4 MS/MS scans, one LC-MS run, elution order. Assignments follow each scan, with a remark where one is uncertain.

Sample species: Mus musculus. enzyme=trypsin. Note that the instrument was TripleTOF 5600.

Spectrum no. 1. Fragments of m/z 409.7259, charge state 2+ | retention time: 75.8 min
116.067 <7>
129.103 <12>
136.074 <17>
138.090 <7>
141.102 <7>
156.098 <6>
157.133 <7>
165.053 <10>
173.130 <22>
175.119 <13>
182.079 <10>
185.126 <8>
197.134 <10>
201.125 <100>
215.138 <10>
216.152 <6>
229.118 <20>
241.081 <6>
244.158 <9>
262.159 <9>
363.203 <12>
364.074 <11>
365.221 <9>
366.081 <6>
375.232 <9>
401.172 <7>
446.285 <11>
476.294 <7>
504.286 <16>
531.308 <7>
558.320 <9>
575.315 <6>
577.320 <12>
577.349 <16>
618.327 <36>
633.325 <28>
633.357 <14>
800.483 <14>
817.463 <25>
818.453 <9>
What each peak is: 175.119 is y1 +R, 262.159 is y2 +S, 375.232 is y3 +L, 618.327 is y5 +DQ, 201.125 is b2 +LS, 173.130 is a2, 818.453 is precursor
Best hit: LSDQLSR
Conf.: weak
Not ruled out: AETAALSR [very weak]
Precursor neutral mass: 817.437 Da

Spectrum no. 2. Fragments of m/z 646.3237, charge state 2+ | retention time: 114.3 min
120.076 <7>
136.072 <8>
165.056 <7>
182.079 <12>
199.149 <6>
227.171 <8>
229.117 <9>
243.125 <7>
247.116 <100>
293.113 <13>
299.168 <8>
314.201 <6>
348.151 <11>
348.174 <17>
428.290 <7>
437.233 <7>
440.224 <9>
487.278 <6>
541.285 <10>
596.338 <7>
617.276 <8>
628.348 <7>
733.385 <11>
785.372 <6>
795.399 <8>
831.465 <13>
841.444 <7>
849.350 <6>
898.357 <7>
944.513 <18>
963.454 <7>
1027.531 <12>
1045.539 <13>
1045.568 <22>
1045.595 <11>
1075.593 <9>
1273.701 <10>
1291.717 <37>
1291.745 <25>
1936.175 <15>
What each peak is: no assignments
Best hit: not identified
Precursor neutral mass: 1290.633 Da

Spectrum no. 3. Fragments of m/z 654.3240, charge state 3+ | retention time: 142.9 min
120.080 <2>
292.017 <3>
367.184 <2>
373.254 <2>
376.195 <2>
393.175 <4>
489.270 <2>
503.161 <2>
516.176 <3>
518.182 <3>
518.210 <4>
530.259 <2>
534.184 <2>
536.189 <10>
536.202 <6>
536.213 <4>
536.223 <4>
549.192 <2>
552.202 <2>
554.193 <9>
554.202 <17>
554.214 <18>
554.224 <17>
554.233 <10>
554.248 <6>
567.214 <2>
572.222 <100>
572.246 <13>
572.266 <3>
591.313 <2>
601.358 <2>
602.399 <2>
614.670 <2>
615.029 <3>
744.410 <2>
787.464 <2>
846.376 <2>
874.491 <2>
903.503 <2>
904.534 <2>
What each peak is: 554.248 is b6, 120.080 is imm(F)
Best hit: GRGDPAPAGTPEADPFLHR
Conf.: weak
Precursor neutral mass: 1959.950 Da

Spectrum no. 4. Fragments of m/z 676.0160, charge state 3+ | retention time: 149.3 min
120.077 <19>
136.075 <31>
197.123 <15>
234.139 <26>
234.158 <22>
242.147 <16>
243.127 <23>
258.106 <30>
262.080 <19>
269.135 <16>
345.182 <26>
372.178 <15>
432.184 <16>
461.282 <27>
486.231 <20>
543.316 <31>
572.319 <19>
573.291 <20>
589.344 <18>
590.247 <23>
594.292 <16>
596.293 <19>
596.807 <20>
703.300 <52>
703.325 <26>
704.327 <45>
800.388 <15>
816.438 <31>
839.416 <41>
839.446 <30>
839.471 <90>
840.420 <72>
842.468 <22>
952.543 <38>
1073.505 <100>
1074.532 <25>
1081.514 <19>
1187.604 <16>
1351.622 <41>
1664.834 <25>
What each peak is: 234.139 is y2 +SK, 461.282 is y4 +VQ, 589.344 is y5 +Q, 839.416 is y7 +YS, 952.543 is y8 +I, 1081.514 is y9 +E, 262.080 is b2 +NM[Oxidation], 590.247 is b5 +AEQ, 703.300 is b6 +I, 1073.505 is b9 +IQE, 345.182 is y3-17, 572.319 is y5-17, 596.293 is y10-18^2+, 596.807 is y10-17^2+, 242.147 is QI internal, 258.106 is EQ internal, 136.075 is imm(Y), 840.420 is y7 13C
Best hit: NM[Oxidation]AEQIIQEIYSQVQSK picked at isotope +1
Conf.: strong
PTMs: oxidation on M2 | Bond coverage: 9 of 16 | Precursor neutral mass: 2025.026 Da (M+1 peak)